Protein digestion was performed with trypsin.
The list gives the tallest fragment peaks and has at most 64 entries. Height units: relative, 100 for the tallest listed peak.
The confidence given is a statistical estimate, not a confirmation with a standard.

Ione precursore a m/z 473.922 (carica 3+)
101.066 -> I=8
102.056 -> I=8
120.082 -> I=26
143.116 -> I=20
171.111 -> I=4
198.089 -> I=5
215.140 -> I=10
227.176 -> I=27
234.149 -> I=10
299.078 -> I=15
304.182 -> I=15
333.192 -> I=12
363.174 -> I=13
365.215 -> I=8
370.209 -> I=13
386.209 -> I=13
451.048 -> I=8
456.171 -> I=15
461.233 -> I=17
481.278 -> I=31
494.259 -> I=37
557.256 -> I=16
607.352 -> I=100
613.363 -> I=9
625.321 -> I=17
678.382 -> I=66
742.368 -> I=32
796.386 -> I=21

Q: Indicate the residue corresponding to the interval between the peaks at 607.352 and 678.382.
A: The gap comes to 71.030. The residue that fits is alanine (A), residue mass 71.037.

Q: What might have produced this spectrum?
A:
- AVNTLNEALEFAK, confident, 99%

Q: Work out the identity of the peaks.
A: 607.352 -> y5, 678.382 -> y6, 494.259 -> y4, 742.368 -> b7, 481.278 -> b5-H2O, 120.082 -> immonium F, 796.386 -> b8-NH3, 143.116 -> a2, 461.233 -> y8(2+), 625.321 -> y11(2+), 304.182 -> y5(2+), 386.209 -> b4, 215.140 -> internal TL, 101.066 -> y2-NH3(2+), 365.215 -> y3, 102.056 -> immonium E, 171.111 -> b2